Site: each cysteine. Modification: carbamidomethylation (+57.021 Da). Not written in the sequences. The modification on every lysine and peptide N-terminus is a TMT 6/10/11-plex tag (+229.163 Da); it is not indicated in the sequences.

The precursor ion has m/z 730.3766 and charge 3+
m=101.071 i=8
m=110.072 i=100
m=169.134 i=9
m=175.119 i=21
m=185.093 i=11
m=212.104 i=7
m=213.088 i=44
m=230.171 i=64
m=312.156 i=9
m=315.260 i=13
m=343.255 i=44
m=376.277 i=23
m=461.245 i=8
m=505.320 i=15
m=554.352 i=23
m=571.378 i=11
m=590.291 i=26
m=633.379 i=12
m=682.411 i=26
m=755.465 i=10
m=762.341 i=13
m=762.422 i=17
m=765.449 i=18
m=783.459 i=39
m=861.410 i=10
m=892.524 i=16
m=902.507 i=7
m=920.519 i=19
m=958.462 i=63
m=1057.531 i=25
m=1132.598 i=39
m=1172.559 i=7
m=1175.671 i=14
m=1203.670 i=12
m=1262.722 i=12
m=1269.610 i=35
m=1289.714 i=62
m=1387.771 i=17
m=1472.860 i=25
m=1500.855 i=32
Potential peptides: {"LPNQTHPDVPVGDESQAR": "high, 99%"}
PTMs: only the fixed ones | Formula: C90[13C]4H150N27[15N]O32 | Calculated monoisotopic mass: 2188.1075 Da | Precursor mass error: +0.2 ppm | Backbone bonds with an ion: 13 of 17 | Protein: Serine--tRNA ligase, mitochondrial (SARS2, Q9NP81) | Protein's organism: Homo sapiens | Order taken from the database: P2-N3, G12-D13, S15-A17
Peaks accounted for: 101.07 = immonium Q, 110.07 = immonium H, 175.12 = y1, 185.09 = PD-CO internal, 212.10 = PN internal, 213.09 = PD internal, 230.17 = cleaved tag, 312.16 = PDV internal, 315.26 = a1, 343.26 = b1, 461.25 = y4, 554.35 = b3, 590.29 = y5, 682.41 = b4, 755.47 = a5, 762.34 = y7, 765.45 = b5-H2O, 783.46 = b5, 861.41 = y8, 892.52 = a6, 902.51 = b6-H2O, 920.52 = b6, 958.46 = y9, 1057.53 = y10, 1132.60 = b8, 1172.56 = y11, 1269.61 = y12

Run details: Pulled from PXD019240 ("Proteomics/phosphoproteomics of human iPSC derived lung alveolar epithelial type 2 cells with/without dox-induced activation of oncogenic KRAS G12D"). Sample: Homo sapiens. The peptides come from proteins digested with trypsin. Analysis was carried out on Q Exactive HF-X. Fragment peaks have been charge-reduced to 1+ wherever their charge could be determined.